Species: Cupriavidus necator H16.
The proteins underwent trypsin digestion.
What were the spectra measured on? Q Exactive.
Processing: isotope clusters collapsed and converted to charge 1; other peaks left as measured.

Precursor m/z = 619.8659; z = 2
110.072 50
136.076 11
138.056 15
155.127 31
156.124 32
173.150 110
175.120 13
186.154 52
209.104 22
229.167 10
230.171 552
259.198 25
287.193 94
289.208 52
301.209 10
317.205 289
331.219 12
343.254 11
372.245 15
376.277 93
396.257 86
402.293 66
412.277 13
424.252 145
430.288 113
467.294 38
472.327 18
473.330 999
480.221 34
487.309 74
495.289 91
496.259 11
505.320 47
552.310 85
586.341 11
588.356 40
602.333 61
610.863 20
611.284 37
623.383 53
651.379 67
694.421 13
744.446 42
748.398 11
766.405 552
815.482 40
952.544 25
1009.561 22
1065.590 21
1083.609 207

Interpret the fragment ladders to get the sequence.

The uncharged mass of the precursor at m/z 619.8659 (2+) is 1237.717 Da.

y series | from C-terminus | start H2O + H+ (19.018):
y1 376.277: +357.259 = K(+229.16)
y2 473.330: +97.053 = P
y3 588.356: +115.026 = D
y 744.446: +156.090 = a gap consistent with R, or G + V
y 815.482: +71.036 = A
y 952.544: +137.062 = H
Difference between MH+ and the last y ion: 286.18 = G with the terminal +229.16

b ions: N-terminus first, starting mass one proton (1.007):
b1 287.193: +286.186 = G with the terminal +229.16
b2 424.252: +137.059 = H
b3 495.289: +71.037 = A
b4 552.310: +57.021 = G
b5 651.379: +99.069 = V
b6 766.405: +115.026 = D
Subtracting water and the last b ion from MH+: 454.31 = a gap consistent with K(+229.16) + P

Calculated mass 1237.718 Da; matched peptide [+229.1629]-GHAGVDPK[+229.1629].

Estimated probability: 0.99
Assignments: 110.072 = H immonium, 209.104 = int(HA), 230.171 = cleaved tag, 259.198 = a1, 287.193 = b1, 376.277 = y1, 396.257 = a2, 424.252 = b2, 467.294 = a3, 473.330 = y2, 495.289 = b3, 552.310 = b4, 588.356 = y3, 610.863 = parent-H2O 2+, 623.383 = a5, 651.379 = b5, 744.446 = y5, 748.398 = b6-H2O, 766.405 = b6, 815.482 = y6, 952.544 = y7